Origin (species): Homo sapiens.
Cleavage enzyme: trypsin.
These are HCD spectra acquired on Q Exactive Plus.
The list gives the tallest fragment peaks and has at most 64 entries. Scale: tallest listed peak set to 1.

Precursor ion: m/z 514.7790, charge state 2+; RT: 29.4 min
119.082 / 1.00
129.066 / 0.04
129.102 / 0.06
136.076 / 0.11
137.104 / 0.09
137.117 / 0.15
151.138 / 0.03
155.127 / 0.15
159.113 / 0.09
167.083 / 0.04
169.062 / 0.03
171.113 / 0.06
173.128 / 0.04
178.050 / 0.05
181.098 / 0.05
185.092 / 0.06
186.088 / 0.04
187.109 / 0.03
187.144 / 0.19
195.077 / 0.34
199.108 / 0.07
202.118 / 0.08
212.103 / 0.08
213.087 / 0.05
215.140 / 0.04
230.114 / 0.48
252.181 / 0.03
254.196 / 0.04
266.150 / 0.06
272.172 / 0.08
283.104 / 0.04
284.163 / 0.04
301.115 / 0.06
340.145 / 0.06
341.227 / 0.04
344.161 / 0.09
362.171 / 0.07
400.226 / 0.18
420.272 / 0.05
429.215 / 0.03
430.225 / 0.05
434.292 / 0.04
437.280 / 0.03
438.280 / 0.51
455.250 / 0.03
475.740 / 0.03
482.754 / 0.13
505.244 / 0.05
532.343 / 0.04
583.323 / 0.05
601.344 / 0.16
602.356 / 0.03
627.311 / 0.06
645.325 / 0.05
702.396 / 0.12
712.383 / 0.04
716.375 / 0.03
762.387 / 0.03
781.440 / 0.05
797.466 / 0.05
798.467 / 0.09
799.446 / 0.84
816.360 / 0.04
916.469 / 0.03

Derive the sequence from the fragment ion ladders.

The precursor appears at m/z 514.7790 with charge 2+; its neutral mass is 1027.543 Da.

Starting from water plus a proton (19.018), the y series reads from the C-terminus:
y1 155.127: +136.109 = K(+8.01)
y2 254.196: +99.069 = V
y3 341.227: +87.031 = S
y4 438.280: +97.053 = P
y5 601.344: +163.064 = Y
y6 702.396: +101.052 = T
y7 799.446: +97.050 = P
Final y -> MH+: 229.10 = a mass that would fit Q + T

Putting the steps together: (229.10 Da)PTYPSVK[+8.0142]. This is not a full sequence.

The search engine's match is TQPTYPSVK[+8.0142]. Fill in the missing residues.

TQ accounts for the 229.10 gap (calc. 229.106).
Whole peptide: calculated 1027.543 Da, measured 1027.543.

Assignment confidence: 99%
Peak assignments:
136.076 → imm. Y
137.117 → y1-H2O
155.127 → y1
159.113 → internal SV-CO
167.083 → internal PS-H2O
171.113 → internal PT-CO
181.098 → internal PT-H2O
185.092 → internal PS
187.109 → internal SV
199.108 → internal PT
202.118 → a2
212.103 → b2-H2O
213.087 → b2-NH3
230.114 → b2
254.196 → y2
266.150 → internal PSV-H2O
284.163 → internal PSV
341.227 → y3
344.161 → internal PTY-H2O
362.171 → internal PTY
400.226 → y7++
420.272 → y4-H2O
438.280 → y4
455.250 → y8-H2O++
601.344 → y5
645.325 → internal PTYPSV
702.396 → y6
781.440 → y7-H2O
799.446 → y7